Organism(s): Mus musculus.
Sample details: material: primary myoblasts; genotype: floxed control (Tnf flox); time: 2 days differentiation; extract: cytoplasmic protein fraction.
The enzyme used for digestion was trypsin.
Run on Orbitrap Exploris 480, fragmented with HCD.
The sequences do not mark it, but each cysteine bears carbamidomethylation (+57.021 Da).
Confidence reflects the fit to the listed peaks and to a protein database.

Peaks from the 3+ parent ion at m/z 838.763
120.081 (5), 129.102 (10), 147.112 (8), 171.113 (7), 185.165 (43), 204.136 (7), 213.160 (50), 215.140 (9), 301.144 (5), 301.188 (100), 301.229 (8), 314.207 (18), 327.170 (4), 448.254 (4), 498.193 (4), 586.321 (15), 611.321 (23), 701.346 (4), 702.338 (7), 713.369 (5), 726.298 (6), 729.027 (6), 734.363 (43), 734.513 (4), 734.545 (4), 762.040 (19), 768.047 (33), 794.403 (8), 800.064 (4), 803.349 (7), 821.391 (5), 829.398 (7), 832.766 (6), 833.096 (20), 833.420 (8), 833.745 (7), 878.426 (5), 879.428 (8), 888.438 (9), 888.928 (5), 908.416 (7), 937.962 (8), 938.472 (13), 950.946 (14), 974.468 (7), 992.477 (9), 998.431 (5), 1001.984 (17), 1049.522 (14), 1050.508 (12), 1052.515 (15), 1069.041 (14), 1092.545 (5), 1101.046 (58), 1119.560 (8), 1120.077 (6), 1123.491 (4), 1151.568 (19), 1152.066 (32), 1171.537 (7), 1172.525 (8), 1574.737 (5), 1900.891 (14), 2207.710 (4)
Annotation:
147.112	y(1)
204.136	y(2)
301.188	y(3)
586.321	y(6)
701.346	y(7)
974.468	y(9)
888.438	y(16) 2+
937.962	y(17) 2+
1001.984	y(18) 2+
1052.515	y(19) 2+
1101.046	y(20) 2+
734.363	y(20) 3+
1151.568	y(21) 2+
768.047	y(21) 3+
213.160	b(2)
314.207	b(3)
129.102	y(1)-H2O
879.428	y(16)-H2O 2+
1069.041	y(20)-CH4SO 2+
1119.560	y(21)-CH4SO 2+
185.165	a(2)
832.766	precursor-H2O 3+
833.096	precursor-NH3 3+
171.113	internal GL
215.140	internal LT
327.170	internal PTQ
938.472	y(17) 2+ iso1
1152.066	y(21) 2+ iso1
Leading candidate: VLTPTQVM[+15.9949]NRPSSISWDGLDPGK
Match probability: 99%
Molecular formula: C109H176N30O36S
Calculated mass: 2513.2584 Da
Intensity explained: 68%
Backbone bonds with an ion: 12 of 22
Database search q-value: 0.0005
Stretches of unproven order: V1-L2, M8-I14, S15-W16, G18-D20